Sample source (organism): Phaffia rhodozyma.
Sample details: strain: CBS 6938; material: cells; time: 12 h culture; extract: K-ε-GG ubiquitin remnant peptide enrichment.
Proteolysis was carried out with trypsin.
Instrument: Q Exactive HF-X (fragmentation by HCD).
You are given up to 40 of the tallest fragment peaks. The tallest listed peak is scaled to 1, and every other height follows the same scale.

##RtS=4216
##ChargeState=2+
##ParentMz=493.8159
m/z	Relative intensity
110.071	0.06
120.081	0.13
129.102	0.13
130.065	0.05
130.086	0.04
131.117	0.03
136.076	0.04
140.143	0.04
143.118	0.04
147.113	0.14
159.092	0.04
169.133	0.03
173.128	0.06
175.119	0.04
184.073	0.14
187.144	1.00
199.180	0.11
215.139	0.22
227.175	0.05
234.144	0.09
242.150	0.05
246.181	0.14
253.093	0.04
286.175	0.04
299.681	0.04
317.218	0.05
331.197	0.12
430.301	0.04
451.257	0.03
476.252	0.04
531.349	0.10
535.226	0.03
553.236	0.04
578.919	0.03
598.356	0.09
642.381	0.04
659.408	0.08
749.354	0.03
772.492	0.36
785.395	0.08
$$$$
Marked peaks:
- 147.113: y1 +K
- 246.181: y2 +V
- 317.218: y3 +A
- 430.301: y4 +L
- 531.349: y5 +T
- 659.408: y6 +Q
- 772.492: y7 +L
- 215.139: b2 +TI
- 129.102: y1-H2O
- 130.086: y1-NH3
- 642.381: y6-NH3
- 187.144: a2
- 199.180: IL-CO internal
- 227.175: IL internal
- 242.150: LQ internal
- 286.175: TLA internal
Top candidate: TILQTLAVK
Confidence in the match: confident
Theoretical neutral mass: 985.6172 Da
Intensity explained: 65%
Bond coverage: 7 of 8
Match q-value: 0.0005
Protein: RNA helicase (A0A0F7SUX6)
Residues whose order the peaks leave open: T1-I2